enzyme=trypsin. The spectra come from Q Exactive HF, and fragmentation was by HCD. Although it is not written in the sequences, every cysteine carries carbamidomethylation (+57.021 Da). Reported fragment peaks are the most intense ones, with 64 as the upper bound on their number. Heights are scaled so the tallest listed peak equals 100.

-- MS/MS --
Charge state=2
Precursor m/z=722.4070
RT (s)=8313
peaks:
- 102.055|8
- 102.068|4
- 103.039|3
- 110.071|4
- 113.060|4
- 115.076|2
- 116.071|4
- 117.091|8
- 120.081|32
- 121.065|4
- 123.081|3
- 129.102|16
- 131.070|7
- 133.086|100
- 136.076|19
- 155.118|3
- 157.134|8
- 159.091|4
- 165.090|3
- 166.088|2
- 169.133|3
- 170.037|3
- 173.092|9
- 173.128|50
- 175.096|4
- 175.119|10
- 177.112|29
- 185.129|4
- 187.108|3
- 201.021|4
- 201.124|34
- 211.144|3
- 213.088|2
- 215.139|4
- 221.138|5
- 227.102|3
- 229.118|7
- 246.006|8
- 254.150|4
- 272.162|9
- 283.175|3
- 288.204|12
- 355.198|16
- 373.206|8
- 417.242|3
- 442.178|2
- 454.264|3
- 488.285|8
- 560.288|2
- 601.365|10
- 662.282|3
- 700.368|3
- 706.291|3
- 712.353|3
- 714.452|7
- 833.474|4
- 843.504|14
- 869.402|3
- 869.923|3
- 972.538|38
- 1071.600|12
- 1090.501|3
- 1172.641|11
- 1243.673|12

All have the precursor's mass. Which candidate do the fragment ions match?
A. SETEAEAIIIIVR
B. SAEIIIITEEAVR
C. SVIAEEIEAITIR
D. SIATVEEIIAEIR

D, SIATVEEIIAEIR. The counts of b and y ions that match are 1 for A, 1 for B, 3 for C and 14 for D.

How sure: 0.99
Peaks accounted for:
Imm-E	102.06
internal IA-CO	157.13
internal AT	173.09
a2	173.13
y1	175.12
internal IA	185.13
b2	201.12
internal VE	229.12
b3-H2O	254.15
b3	272.16
y2	288.20
b4-H2O	355.20
b4	373.21
y3	417.24
b5-H2O	454.26
y4	488.29
y5	601.37
b7-H2O	712.35
y6	714.45
y7	843.50
y8	972.54
y9	1071.60
y10	1172.64
y11	1243.67